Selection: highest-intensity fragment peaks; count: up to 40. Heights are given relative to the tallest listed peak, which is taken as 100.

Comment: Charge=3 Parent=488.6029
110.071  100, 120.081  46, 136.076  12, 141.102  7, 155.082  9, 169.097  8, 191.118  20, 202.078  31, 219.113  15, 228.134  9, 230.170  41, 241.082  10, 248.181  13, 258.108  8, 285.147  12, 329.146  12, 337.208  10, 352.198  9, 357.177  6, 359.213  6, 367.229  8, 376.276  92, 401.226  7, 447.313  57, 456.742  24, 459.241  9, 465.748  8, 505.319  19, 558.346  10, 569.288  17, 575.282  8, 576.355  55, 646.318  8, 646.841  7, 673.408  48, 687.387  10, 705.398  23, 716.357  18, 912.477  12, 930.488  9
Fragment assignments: imm(F) (120.081), a2 (191.118), b2 (219.113), int VQ (228.134), tag ion (230.170), int QE (258.108), int QEA (329.146), int VQE (357.177), y1 (376.276), y2 (447.313), y3-18 (558.346), b5 (575.282), y3 (576.355), b6 (646.318), y4-18 (687.387), y4 (705.398)
Suggested sequence: AFVQEAIEEAK[TMT6plex] [very strong]
Modifications: a TMT 6/10/11-plex tag on K11; Elemental formula: C63[13C]4H107N14[15N]O21; Theoretical neutral mass: 1462.7870 Da; Error: -0.1 ppm; Observed mass: 1462.787 Da; Order taken from the database: A1-F2, V3-E5

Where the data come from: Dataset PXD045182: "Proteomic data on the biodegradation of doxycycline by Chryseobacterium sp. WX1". Source organism: Chryseobacterium sp. P567. Recorded for this sample: strain: WX1; material: cells; time: 24 h; medium: doxycycline degradation medium. The digesting enzyme was trypsin. The instrument was Orbitrap Exploris 480, and the fragmentation method was HCD.